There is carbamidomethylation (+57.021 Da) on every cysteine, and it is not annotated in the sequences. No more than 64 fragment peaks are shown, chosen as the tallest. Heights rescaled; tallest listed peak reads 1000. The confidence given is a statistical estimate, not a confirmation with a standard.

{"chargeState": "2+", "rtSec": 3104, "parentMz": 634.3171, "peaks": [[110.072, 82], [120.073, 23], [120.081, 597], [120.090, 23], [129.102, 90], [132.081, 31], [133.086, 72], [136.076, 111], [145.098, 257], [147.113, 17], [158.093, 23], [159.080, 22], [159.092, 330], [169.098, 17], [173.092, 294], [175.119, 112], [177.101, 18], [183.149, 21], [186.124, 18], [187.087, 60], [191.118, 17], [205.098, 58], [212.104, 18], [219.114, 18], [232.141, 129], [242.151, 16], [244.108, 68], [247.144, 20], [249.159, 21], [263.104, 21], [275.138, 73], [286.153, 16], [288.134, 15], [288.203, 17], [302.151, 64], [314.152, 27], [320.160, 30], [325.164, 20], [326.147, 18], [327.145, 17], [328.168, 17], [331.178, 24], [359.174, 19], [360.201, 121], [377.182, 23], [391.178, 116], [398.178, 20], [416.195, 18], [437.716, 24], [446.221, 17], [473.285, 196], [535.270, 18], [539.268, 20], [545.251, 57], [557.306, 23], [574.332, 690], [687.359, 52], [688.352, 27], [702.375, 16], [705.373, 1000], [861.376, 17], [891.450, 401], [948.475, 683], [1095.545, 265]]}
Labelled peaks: 120.081: imm(F); 145.098: a2; 158.093: y1-NH3; 159.092: imm(W); 173.092: b2; 175.119: y1; 177.101: int. FG-CO; 191.118: int. AF-CO; 205.098: int. FG; 219.114: int. AF; 232.141: y2; 242.151: int. LQ; 244.108: int. GW; 302.151: b3-H2O; 320.160: b3; 359.174: b4-H2O; 360.201: y3; 377.182: b4; 391.178: int. FGW; 437.716: y7-NH3(2+); 473.285: y4; 539.268: y9-H2O(2+); 545.251: b5-H2O; 557.306: y5-NH3; 574.332: y5; 687.359: y6-H2O; 688.352: y6-NH3; 705.373: y6; 891.450: y7; 948.475: y8; 1095.545: y9
Proposed sequence: TAFGWMTLQGR 99%
Modified residues: none; Theoretical neutral mass: 1266.6179 Da; Precursor error: +1.4 ppm; Explained intensity: 85%; Cleavages seen: 9 of 10; From protein: DNA polymerase subunit gamma-1 (POLG, P54098); Protein positions: 914-924; Organism: Homo sapiens

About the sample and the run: This one is from Homo sapiens. Fragmentation | HCD.